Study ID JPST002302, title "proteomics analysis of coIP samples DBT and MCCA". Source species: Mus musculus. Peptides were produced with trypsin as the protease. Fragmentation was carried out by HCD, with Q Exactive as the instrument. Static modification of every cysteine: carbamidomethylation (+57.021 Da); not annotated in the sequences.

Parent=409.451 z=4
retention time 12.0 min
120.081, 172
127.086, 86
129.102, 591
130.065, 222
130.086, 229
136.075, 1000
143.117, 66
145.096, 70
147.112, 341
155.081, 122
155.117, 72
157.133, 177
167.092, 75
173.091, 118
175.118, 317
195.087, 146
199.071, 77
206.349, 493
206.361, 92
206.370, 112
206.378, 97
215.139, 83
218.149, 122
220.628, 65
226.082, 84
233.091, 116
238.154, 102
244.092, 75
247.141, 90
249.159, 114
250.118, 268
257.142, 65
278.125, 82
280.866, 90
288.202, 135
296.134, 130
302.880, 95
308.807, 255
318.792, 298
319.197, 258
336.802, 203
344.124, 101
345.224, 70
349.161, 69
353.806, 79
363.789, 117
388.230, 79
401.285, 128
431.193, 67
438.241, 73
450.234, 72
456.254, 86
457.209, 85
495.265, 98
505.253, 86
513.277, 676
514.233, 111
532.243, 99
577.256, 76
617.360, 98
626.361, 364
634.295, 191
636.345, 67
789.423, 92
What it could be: {"[Acetyl]-MKETAENYLGHTAK": "85%", "none of these": "15%"}
Chemical formula: C70H111N19O24S
Protein match: Stress-70 protein, mitochondrial (Hspa9, P38647)
Location: 174-187
Organism: Mus musculus
Order not fixed by the main ion series: M1-E3, A5-N7
Fragment annotation: 129.102 [y1-H2O], 130.086 [y1-NH3], 136.075 [imm Y], 147.112 [y1], 218.149 [y2], 257.142 [y5(2+)], 278.125 [int GHT-H2O], 296.134 [int GHT], 319.197 [y3], 431.193 [b3], 438.241 [y4-H2O], 456.254 [y4], 495.265 [y5-H2O], 513.277 [y5], 514.233 [b4-H2O], 532.243 [b4], 626.361 [y6], 789.423 [y7]